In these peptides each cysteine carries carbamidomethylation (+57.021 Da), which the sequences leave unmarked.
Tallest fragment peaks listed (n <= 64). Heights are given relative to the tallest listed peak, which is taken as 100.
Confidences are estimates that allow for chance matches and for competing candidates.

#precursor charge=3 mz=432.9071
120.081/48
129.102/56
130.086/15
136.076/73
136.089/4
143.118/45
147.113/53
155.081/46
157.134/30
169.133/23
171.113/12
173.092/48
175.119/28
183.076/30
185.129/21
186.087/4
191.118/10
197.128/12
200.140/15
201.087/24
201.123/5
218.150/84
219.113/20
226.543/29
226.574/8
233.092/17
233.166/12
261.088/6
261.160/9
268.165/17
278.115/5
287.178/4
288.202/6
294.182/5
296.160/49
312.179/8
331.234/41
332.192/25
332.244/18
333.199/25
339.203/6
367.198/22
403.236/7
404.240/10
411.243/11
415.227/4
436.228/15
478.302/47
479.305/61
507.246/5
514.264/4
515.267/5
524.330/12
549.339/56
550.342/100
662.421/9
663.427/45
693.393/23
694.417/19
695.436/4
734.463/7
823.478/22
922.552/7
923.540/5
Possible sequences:
1. YNPVEGIIVHR - highly likely, 85%
Mods: none | Formula: C59H93N17O16 | Calculated monoisotopic mass: 1295.6986 Da | Error: +0.7 ppm | Bonds covered: 7 of 10 | Protein: Alanine--tRNA ligase (alaS, H9U9P0) | Residues: 520-530 | Protein's organism: Fervidobacterium pennivorans | Termini: one end was not made by the enzyme
Identified fragments:
m/z 136.076: imm Y
m/z 175.119: y1
m/z 261.088: b2-NH3
m/z 278.115: b2
m/z 312.179: y2
m/z 339.203: y6-NH3²⁺
m/z 403.236: y7-H2O²⁺
m/z 411.243: y3
m/z 524.330: y4
m/z 823.478: y7
m/z 922.552: y8

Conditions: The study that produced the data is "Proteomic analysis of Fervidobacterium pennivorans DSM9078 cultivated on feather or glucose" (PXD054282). Species sampled: Fervidobacterium pennivorans DSM 9078. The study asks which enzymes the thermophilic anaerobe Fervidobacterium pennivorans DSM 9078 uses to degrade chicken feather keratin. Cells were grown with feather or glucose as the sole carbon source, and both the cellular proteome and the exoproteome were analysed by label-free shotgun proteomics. Conditions of this sample: strain: DSM 9078; genome: CP003260. The proteins were cleaved with trypsin. Spectra were acquired on Orbitrap Exploris 480.